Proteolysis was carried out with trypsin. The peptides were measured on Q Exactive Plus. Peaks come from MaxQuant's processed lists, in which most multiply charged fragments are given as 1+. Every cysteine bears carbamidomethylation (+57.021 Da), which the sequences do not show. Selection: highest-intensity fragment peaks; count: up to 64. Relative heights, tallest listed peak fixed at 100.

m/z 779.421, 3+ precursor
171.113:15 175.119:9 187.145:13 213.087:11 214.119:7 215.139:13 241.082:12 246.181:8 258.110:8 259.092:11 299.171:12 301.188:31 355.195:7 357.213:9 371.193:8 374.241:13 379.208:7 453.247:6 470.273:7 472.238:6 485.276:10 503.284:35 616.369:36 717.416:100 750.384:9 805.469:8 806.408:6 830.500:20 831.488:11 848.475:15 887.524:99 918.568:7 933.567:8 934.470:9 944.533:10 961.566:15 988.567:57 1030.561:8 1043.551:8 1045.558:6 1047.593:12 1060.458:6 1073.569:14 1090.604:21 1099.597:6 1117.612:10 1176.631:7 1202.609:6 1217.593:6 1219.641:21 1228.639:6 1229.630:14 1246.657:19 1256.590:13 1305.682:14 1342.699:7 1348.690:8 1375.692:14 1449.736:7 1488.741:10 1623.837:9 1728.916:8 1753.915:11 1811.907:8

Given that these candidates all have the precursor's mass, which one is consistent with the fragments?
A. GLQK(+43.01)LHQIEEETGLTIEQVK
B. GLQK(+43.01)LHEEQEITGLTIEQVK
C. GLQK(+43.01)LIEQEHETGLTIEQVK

Selected: A, GLQK(+43.01)LHQIEEETGLTIEQVK. Matched fragment ions of the b and y series: 21 for A, 14 for B and 16 for C.

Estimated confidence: fairly high
Ion assignments:
ion	m/z
y2	246.181
y3	374.241
y4	503.284
y5	616.369
y6	717.416
y7	830.500
y8	887.524
y9	988.567
y10	1117.612
y11	1246.657
y12	1375.692
y15	1753.915
b2	171.113
b3	299.171
b4	470.273
b7	848.475
b8	961.566
b9	1090.604
b10	1219.641
b11	1348.690
b12	1449.736
y3-NH3	357.213
y4-H2O	485.276
y10-H2O	1099.597
y11-H2O	1228.639
y11-NH3	1229.630
b4-NH3	453.247
b8-NH3	944.533
b9-NH3	1073.569
b10-NH3	1202.609
b13-H2O	1488.741
a8	933.567
int(LT-CO)	187.145
int(LT)	215.139
int(EE-H2O)	241.082
int(EQ)	258.110
int(EE)	259.092
int(QIE)	371.193
int(LHQ)	379.208
int(TIEQ)	472.238